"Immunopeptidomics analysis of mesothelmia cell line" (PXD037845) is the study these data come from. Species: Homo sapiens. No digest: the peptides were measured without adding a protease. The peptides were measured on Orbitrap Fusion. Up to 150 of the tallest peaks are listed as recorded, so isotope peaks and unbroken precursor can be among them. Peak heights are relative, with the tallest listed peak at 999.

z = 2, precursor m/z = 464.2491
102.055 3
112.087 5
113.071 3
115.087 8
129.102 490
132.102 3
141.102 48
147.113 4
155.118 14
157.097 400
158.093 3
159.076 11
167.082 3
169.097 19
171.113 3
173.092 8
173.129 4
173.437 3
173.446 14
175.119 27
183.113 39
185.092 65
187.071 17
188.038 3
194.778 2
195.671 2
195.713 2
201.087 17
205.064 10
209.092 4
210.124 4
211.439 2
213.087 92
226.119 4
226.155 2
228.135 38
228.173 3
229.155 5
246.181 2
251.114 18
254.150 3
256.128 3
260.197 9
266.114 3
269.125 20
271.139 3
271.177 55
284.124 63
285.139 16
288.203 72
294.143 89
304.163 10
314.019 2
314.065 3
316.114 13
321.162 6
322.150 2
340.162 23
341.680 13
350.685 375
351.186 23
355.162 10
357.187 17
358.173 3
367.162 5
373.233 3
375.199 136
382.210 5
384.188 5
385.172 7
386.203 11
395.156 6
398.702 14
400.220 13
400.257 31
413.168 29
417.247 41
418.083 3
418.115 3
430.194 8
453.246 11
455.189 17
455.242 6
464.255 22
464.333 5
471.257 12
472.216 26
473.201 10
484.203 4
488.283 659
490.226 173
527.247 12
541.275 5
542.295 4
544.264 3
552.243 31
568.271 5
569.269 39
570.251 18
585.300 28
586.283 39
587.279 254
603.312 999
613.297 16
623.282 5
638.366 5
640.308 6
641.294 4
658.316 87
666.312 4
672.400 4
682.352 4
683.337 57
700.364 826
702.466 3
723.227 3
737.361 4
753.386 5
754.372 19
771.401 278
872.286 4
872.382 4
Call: GVAPDAERL
Match probability: 99%
Mods: none | Molecular formula: C39H66N12O14 | Monoisotopic mass: 926.4821 Da | Share of listed intensity explained: 79% | Backbone bonds with an ion: 7 of 8
Fragment assignments: 102.055 -> imm E, 112.087 -> imm R-NH3, 129.102 -> a2, 132.102 -> y1, 141.102 -> internal AP-CO, 157.097 -> b2, 159.076 -> internal DA-CO, 169.097 -> internal AP, 171.113 -> internal VA, 173.092 -> internal AE-CO, 185.092 -> internal PD-CO, 187.071 -> internal DA, 201.087 -> internal AE, 210.124 -> b3-H2O, 213.087 -> internal PD, 228.135 -> b3, 271.177 -> y2-NH3, 284.124 -> internal APD, 288.203 -> y2, 316.114 -> internal DAE, 341.680 -> y6-H2O++, 350.685 -> y6++, 351.186 -> y6++ isotope, 355.162 -> internal APDA, 357.187 -> internal AER, 386.203 -> y7++, 398.702 -> b8++, 400.220 -> y3-NH3, 413.168 -> internal PDAE, 417.247 -> y3, 455.242 -> parent-H2O++, 471.257 -> y4-NH3, 472.216 -> internal DAER, 488.283 -> y4, 569.269 -> internal PDAER, 585.300 -> y5-H2O, 586.283 -> y5-NH3, 603.312 -> y5, 682.352 -> y6-H2O, 683.337 -> y6-NH3, 700.364 -> y6, 753.386 -> y7-H2O, 754.372 -> y7-NH3, 771.401 -> y7